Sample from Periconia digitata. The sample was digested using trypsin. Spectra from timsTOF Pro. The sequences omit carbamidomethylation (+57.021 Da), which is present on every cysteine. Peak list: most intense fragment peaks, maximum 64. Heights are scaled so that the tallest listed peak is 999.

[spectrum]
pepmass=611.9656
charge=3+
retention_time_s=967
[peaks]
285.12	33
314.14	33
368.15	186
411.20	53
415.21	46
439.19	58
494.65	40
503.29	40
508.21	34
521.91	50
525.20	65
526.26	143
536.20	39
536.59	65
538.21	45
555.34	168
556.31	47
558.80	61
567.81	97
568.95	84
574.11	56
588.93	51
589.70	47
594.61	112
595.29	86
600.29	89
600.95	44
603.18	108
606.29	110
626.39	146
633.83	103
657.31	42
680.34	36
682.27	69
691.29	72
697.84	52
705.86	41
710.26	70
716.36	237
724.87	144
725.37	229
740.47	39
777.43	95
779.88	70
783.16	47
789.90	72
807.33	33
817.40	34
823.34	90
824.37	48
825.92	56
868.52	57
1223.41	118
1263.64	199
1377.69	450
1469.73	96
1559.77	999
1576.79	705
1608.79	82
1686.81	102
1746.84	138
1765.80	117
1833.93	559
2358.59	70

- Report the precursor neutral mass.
  Applying (m/z − 1.00728) × 3 yields 1832.875 Da.

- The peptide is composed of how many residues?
  It contains 16 residues.

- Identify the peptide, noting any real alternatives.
  EQQANEEHEIAPPLTK (prob. 99%)

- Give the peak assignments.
  368.15: b3-H2O+, 439.19: b4-H2O+, 503.29: y9++, 526.26: y14+++, 555.34: y5+, 558.80: y10-H2O++, 567.81: y10++, 606.29: precursor-NH3+++, 626.39: y6+, 680.34: y12-H2O++, 682.27: b6-H2O+, 716.36: y13-NH3++, 724.87: y13++, 725.37: y13++ M+1, 779.88: y14-H2O++, 868.52: y8+, 1263.64: y11+, 1377.69: y12+, 1559.77: y14-NH3+, 1576.79: y14+, 1686.81: y15-H2O+